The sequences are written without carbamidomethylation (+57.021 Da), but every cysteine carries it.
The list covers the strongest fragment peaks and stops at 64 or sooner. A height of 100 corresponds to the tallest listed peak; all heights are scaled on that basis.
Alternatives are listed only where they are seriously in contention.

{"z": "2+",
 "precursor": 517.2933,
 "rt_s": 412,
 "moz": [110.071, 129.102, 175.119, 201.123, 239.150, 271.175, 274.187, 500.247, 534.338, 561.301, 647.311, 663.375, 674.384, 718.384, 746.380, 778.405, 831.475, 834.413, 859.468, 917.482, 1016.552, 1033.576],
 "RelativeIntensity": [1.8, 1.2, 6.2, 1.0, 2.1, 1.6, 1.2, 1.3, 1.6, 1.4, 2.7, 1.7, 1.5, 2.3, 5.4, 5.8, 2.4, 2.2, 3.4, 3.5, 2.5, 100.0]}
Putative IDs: {"VRDEFVIR": "99%"}
Modifications: none; Monoisotopic mass: 1032.5716 Da; Intensity explained: 92%; Backbone bonds with an ion: 6 of 7; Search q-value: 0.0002; Observed mass: 1032.572 Da
Peak annotations: 175.119 -> y1+; 239.150 -> b2-NH3+; 271.175 -> y2-NH3+; 500.247 -> b4+; 534.338 -> y4+; 647.311 -> b5+; 663.375 -> y5+; 718.384 -> a6+; 746.380 -> b6+; 778.405 -> y6+; 831.475 -> a7+; 859.468 -> b7+; 917.482 -> y7-NH3+; 1033.576 -> precursor+

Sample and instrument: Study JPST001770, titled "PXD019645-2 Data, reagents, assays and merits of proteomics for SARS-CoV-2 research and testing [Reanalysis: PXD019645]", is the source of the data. Proteolytic enzyme: trypsin. The mass spectrometer was Orbitrap Fusion Lumos.